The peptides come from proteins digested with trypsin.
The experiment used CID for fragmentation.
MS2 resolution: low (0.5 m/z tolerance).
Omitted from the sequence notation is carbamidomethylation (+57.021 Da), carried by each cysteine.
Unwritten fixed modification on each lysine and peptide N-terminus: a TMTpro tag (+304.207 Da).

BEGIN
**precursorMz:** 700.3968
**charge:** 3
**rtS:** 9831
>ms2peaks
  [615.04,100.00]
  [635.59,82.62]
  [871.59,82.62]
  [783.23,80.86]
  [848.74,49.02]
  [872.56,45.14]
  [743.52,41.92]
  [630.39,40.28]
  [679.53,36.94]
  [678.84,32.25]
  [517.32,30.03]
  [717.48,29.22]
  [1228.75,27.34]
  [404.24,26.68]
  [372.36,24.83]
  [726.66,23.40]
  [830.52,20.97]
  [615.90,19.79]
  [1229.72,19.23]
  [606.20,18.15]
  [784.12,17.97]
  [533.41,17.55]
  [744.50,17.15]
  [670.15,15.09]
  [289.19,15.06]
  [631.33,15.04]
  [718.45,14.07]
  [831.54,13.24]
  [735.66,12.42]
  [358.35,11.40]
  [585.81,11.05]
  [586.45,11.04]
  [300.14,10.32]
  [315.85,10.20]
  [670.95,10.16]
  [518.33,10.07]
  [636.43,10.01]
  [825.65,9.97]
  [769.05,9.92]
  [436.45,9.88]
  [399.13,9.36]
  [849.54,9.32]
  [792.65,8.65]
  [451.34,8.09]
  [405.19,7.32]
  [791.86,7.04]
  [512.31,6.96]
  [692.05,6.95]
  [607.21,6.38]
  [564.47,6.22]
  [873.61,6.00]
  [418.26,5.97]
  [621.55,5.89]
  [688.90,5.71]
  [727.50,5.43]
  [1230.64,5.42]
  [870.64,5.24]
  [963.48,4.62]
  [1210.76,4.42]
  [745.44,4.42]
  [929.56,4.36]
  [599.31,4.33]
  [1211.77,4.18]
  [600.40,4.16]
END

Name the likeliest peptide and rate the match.
1. LDPIQPSDVLSLLDNR - 0.99

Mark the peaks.
615.04 → y11 2+
635.59 → b9 2+
871.59 → b5
783.23 → b12-H2O 2+
848.74 → b13 2+
872.56 → b5 isotope
743.52 → b4
630.39 → y5 or b3
678.84 → y12 2+
517.32 → y4
717.48 → y6
1228.75 → y11
404.24 → y3
726.66 → b11-H2O 2+ or y13-H2O 2+
830.52 → y7
1229.72 → y11 isotope
533.41 → b2
744.50 → b4 isotope
289.19 → y2
718.45 → y6 isotope
831.54 → y7 isotope
735.66 → y13 2+ or b11 2+
585.81 → b8 2+
315.85 → y5 2+ or b3 2+
518.33 → y4 isotope
436.45 → b5 2+
405.19 → y3 isotope
791.86 → b12 2+
692.05 → b10 2+
418.26 → b1
1210.76 → y11-H2O
929.56 → y8
1211.77 → y11-H2O isotope

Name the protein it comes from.
Sulfhydryl oxidase 2 (QSOX2, Q6ZRP7), residues 191 to 206.

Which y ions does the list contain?
y2, y3, y4, y6, y7, y8, y11 and y12.

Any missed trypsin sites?
No.

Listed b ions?
b1, b2, b4, b5, b8, b9, b10, b12 and b13.